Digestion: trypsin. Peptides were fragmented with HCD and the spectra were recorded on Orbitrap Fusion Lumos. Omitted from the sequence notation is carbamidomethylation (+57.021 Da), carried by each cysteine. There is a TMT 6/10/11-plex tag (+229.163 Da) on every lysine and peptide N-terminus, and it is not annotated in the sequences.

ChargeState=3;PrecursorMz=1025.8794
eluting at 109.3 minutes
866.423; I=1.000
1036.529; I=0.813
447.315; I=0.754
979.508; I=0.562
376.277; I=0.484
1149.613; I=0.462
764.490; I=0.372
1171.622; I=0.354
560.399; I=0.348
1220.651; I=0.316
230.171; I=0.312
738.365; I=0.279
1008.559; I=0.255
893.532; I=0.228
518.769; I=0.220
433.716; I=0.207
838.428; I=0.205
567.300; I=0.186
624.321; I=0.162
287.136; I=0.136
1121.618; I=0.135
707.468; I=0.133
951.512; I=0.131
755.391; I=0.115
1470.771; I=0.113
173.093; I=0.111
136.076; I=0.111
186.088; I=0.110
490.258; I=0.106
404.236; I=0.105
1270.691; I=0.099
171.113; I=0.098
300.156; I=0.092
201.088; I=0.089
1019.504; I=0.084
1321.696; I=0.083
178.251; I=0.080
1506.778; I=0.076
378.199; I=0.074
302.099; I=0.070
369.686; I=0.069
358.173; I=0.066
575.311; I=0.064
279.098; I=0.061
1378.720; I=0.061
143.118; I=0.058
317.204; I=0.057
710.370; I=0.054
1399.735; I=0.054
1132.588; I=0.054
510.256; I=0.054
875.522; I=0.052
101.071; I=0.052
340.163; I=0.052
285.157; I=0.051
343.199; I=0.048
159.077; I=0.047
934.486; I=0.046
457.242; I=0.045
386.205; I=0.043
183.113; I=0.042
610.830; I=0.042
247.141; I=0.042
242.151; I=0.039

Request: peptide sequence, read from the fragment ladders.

The precursor ion at m/z 1025.8794 carries charge 3+, so its neutral mass is 3074.616 Da.

Stepping through the y ions from the C-terminus, beginning from water plus a proton (19.018):
y1 376.277: +357.259 = K(+229.16)
y2 447.315: +71.038 = A
y3 560.399: +113.084 = L/I
y4 707.468: +147.069 = F
y5 764.490: +57.022 = G
y6 893.532: +129.042 = E
y7 1008.559: +115.027 = D
y8 1171.622: +163.063 = Y
y9 1270.691: +99.069 = V
y10 1399.735: +129.044 = E
y11 1470.771: +71.036 = A
Gap between the last y ion and the whole peptide (MH+): 1604.85 = a gap of unknown composition

The b-ion series, read from the N-terminus, with a start of 1.007 (one proton):
b1 317.204: +316.197 = S with the terminal +229.16
b2 404.236: +87.032 = S
b3 567.300: +163.064 = Y
b4 624.321: +57.021 = G
b5 738.365: +114.044 = N
b6 866.423: +128.058 = Q
b7 979.508: +113.085 = L/I
b8 1036.529: +57.021 = G
b9 1149.613: +113.084 = L/I
b10 1220.651: +71.038 = A
b11 1321.696: +101.045 = T
b12 1378.720: +57.024 = G
b13 1506.778: +128.058 = Q

Given the precursor mass, the b ion at 1506.778 and the y ion at 1470.771 break bonds that are 99.08 apart: V

The match is SSYGNQIGLATGQVAEVYDEGFIAK (calculated mass 3074.597 Da). Note that the steps do not separate L from I.

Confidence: high
Peak identities: y1 +K 376.277 | y2 +A 447.315 | y3 +I 560.399 | y4 +F 707.468 | y5 +G 764.490 | y6 +E 893.532 | y7 +D 1008.559 | y8 +Y 1171.622 | y9 +V 1270.691 | y10 +E 1399.735 | y11 +A 1470.771 | b1 +S 317.204 | b2 +S 404.236 | b3 +Y 567.300 | b4 +G 624.321 | b5 +N 738.365 | b6 +Q 866.423 | b7 +I 979.508 | b8 +G 1036.529 | b9 +L 1149.613 | b10 +A 1220.651 | b11 +T 1321.696 | b12 +G 1378.720 | b13 +Q 1506.778 | y6-18 875.522 | b8-17 1019.504 | b9-17 1132.588 | a5 710.370 | a6 838.428 | a7 951.512 | a9 1121.618 | int(IG-28) 143.118 | int(TG) 159.077 | int(IG) 171.113 | int(AT) 173.093 | int(GQ) 186.088 | int(AE) 201.088 | int(QI) 242.151 | int(YD) 279.098 | int(GQV) 285.157 | int(TGQ) 287.136 | int(VAE) 300.156 | int(DEG) 302.099 | int(GLAT) 343.199 | int(ATGQ) 358.173 | int(TGQV) 386.205 | imm Q 101.071 | imm Y 136.076 | intact tag 230.171